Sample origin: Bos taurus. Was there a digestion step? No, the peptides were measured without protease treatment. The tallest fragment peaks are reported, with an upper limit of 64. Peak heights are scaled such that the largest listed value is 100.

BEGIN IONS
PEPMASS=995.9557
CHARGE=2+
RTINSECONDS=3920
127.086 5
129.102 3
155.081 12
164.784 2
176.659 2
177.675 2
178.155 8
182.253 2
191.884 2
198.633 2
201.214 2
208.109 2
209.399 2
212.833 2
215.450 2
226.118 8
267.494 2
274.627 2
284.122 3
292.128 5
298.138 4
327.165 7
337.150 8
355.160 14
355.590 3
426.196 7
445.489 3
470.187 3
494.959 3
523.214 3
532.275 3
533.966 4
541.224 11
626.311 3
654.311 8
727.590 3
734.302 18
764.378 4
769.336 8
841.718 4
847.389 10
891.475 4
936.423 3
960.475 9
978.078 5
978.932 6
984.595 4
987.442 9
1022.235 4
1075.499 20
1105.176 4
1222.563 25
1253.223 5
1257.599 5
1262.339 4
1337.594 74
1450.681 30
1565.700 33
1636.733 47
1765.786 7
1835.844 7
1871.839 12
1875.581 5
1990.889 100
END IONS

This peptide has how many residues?
18 residues long.

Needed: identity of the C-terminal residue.
Threonine (T)

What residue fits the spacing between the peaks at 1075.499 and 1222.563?
For a gap of 147.064, the match is phenylalanine (F), with residue mass 147.068.

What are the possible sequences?
  GPAEADIDFDIIRNDNDT (near certain)

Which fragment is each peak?
127.086 is a2, 155.081 is b2, 208.109 is b3-H2O, 226.118 is b3, 298.138 is int PAE, 327.165 is a4, 337.150 is b4-H2O, 355.160 is b4, 426.196 is b5, 523.214 is b6-H2O, 541.224 is b6, 626.311 is a7, 654.311 is b7, 734.302 is y6, 764.378 is b14++, 769.336 is b8, 847.389 is y7, 936.423 is b17++, 960.475 is y8, 987.442 is p-NH3++, 1075.499 is y9, 1222.563 is y10, 1257.599 is b12, 1337.594 is y11, 1450.681 is y12, 1565.700 is y13, 1636.733 is y14, 1765.786 is y15, 1871.839 is b17, 1990.889 is p